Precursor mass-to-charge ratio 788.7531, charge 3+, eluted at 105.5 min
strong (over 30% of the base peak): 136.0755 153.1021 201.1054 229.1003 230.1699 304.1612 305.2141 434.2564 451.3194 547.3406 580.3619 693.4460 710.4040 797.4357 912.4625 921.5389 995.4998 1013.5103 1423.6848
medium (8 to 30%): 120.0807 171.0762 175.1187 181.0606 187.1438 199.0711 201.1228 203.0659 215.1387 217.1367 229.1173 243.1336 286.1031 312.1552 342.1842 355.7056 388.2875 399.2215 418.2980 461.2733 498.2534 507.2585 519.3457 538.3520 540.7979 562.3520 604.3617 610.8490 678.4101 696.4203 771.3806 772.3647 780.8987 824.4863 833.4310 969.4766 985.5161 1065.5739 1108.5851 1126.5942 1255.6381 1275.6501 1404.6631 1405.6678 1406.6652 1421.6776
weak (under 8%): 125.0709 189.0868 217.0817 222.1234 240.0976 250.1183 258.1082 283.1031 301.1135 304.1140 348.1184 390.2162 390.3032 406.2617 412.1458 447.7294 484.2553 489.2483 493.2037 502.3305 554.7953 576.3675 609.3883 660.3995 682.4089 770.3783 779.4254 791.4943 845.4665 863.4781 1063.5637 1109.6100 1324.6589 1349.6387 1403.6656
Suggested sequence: [+304.2071]-EIYSDTLESTPMLEK[+304.2071]
Probability: 99%
Other contenders: n/a
Modifications: a TMTpro tag on the N-terminus and a TMTpro tag on K15; Formula: C92[13C]14H172N18[15N]4O35S; Explained intensity: 63%; Cleavages seen: 13 of 14; Protein: Inositol polyphosphate-5-phosphatase A (INPP5A, Q14642); Residues: 134-148; Observed mass: 2363.237 Da; Residues the ladder does not order: S9-T10
Labelled peaks:
  136.08 immonium Y
  171.08 internal ST-H2O
  187.14 internal TL-CO
  189.09 internal ST
  199.07 internal DT-H2O
  201.11 internal PM-CO
  203.07 internal SD
  215.14 internal TL
  217.08 internal DT
  229.10 internal PM
  243.13 internal LE
  286.10 internal SDT-H2O
  304.11 internal SDT
  305.21 tag ion
  342.18 internal PML
  406.26 a1+
  434.26 b1+
  451.32 y1+
  461.27 y5++
  519.35 a2+
  547.34 b2+
  562.35 y2-H2O+
  580.36 y2+
  682.41 a3+
  693.45 y3+
  710.40 b3+
  779.43 b4-H2O+
  797.44 b4+
  824.49 y4+
  912.46 b5+
  921.54 y5+
  985.52 a6+
  995.50 b6-H2O+
  1013.51 b6+
  1108.59 b7-H2O+
  1109.61 y7+
  1126.59 b7+
  1255.64 b8+
  1324.66 b9-H2O+

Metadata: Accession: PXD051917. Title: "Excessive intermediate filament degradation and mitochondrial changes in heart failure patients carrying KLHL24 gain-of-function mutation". The biological source of the sample is Homo sapiens. Proteins were digested with trypsin. The instrument in this experiment was Orbitrap Exploris 480; ions were fragmented by HCD.